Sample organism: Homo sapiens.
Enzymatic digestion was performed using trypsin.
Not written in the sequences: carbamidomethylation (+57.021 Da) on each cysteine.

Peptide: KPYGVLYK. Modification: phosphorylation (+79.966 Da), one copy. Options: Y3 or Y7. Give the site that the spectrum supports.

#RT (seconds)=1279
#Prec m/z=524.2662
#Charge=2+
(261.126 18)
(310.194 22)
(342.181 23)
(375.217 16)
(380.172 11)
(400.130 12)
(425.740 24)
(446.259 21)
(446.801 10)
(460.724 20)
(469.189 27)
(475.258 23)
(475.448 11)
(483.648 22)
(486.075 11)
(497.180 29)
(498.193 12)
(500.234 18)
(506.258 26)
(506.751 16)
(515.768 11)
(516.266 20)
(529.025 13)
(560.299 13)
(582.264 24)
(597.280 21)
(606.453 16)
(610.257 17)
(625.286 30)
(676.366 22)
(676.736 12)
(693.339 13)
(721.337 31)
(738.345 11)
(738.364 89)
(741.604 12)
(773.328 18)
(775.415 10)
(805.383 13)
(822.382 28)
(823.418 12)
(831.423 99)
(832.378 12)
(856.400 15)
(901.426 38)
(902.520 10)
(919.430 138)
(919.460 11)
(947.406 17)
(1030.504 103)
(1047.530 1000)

Assigned site Y3: KPY(+79.97)GVLYK. b3 at 469.189, b5 at 625.286 and b6 at 738.364 can be matched with the modification on Y3, but not with it on Y7.

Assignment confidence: very strong
Annotation: 469.189 [b3]; 597.280 [a5]; 625.286 [b5]; 721.337 [b6-NH3]; 738.364 [b6]; 822.382 [y6]; 901.426 [b7]; 919.430 [y7]; 1047.530 [precursor]